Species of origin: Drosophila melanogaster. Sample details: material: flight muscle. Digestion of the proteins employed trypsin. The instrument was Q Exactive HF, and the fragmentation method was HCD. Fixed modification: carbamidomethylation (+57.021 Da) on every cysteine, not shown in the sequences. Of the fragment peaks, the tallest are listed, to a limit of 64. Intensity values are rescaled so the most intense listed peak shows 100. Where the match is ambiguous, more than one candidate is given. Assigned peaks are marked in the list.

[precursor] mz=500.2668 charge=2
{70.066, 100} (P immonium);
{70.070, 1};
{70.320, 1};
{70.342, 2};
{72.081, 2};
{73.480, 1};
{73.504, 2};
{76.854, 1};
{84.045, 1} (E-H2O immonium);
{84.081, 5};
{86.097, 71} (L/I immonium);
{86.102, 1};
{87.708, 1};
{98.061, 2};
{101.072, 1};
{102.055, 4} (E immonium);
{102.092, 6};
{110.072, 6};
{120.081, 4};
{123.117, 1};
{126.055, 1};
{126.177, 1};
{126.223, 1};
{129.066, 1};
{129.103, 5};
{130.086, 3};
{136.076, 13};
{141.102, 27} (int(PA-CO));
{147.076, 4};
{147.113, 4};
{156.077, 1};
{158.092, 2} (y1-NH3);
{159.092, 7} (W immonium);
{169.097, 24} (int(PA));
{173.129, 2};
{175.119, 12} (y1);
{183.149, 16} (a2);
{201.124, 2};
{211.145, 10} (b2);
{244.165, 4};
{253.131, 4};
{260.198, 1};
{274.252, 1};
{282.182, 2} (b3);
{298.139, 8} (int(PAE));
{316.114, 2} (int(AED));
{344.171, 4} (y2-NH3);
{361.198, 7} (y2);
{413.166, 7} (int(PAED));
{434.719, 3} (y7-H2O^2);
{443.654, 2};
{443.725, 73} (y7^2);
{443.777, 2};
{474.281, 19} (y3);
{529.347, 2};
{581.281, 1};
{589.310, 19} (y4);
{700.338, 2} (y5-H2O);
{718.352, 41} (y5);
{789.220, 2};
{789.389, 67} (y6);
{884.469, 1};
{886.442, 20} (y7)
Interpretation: LPAEDIWR (confidence 0.99)
Mods: none
Calculated monoisotopic mass: 998.5185 Da
Bond coverage: 7 of 7
Taxon: Drosophila melanogaster
Neutral mass: 998.519 Da